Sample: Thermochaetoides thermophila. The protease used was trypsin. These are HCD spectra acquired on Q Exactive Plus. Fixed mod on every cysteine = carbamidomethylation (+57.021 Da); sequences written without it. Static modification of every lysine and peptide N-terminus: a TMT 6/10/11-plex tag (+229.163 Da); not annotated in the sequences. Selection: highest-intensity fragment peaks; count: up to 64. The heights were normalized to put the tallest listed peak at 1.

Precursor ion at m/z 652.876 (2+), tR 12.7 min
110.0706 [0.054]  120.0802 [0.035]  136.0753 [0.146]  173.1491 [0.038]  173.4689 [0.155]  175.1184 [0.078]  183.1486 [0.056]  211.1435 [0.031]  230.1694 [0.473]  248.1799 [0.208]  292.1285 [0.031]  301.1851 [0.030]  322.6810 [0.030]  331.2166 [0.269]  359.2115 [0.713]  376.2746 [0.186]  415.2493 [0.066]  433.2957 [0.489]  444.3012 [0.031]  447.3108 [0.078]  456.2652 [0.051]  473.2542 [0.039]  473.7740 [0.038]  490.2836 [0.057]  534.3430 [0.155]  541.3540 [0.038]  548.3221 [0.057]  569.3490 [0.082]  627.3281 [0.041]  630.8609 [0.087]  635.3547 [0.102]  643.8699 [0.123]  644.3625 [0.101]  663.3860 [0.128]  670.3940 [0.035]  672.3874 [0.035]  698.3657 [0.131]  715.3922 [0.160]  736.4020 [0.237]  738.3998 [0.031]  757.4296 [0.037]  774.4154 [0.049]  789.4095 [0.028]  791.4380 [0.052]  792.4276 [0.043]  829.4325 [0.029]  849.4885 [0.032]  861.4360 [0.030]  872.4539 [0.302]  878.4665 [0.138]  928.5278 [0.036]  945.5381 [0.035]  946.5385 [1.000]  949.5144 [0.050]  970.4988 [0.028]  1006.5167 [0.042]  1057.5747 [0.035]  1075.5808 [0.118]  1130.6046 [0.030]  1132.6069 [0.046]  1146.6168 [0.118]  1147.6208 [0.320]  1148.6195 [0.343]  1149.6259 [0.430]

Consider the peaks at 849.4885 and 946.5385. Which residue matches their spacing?
That is a gap of 97.0500, so it matches proline (P) (residue mass 97.0528).

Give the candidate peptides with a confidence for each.
- EPITSDGK: secure, 99%

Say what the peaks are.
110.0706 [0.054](none)  120.0802 [0.035](none)  136.0753 [0.146](none)  173.1491 [0.038](none)  173.4689 [0.155](none)  175.1184 [0.078](none)  183.1486 [0.056](int PI-CO)  211.1435 [0.031](int PI)  230.1694 [0.473](whole tag)  248.1799 [0.208](none)  292.1285 [0.031](none)  301.1851 [0.030](none)  322.6810 [0.030](none)  331.2166 [0.269](a1)  359.2115 [0.713](b1)  376.2746 [0.186](y1)  415.2493 [0.066](none)  433.2957 [0.489](y2)  444.3012 [0.031](none)  447.3108 [0.078](none)  456.2652 [0.051](b2)  473.2542 [0.039](none)  473.7740 [0.038](y7²⁺)  490.2836 [0.057](none)  534.3430 [0.155](none)  541.3540 [0.038](a3)  548.3221 [0.057](y3)  569.3490 [0.082](b3)  627.3281 [0.041](none)  630.8609 [0.087](none)  635.3547 [0.102](y4)  643.8699 [0.123](p-H2O²⁺)  644.3625 [0.101](p-NH3²⁺)  663.3860 [0.128](none)  670.3940 [0.035](b4)  672.3874 [0.035](none)  698.3657 [0.131](none)  715.3922 [0.160](none)  736.4020 [0.237](y5)  738.3998 [0.031](none)  757.4296 [0.037](b5)  774.4154 [0.049](none)  789.4095 [0.028](none)  791.4380 [0.052](none)  792.4276 [0.043](none)  829.4325 [0.029](none)  849.4885 [0.032](y6)  861.4360 [0.030](none)  872.4539 [0.302](b6)  878.4665 [0.138](none)  928.5278 [0.036](y7-H2O)  945.5381 [0.035](none)  946.5385 [1.000](y7)  949.5144 [0.050](none)  970.4988 [0.028](none)  1006.5167 [0.042](none)  1057.5747 [0.035](none)  1075.5808 [0.118](none)  1130.6046 [0.030](none)  1132.6069 [0.046](none)  1146.6168 [0.118](none)  1147.6208 [0.320](none)  1148.6195 [0.343](none)  1149.6259 [0.430](none)

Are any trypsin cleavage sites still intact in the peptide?
None were missed.

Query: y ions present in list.
y1, y2, y3, y4, y5, y6 and y7.

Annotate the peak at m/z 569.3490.
m/z 569.3490 = b3; the first 3 residues (EPI), charge 1+.

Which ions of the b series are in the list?
b1, b2, b3, b4, b5 and b6.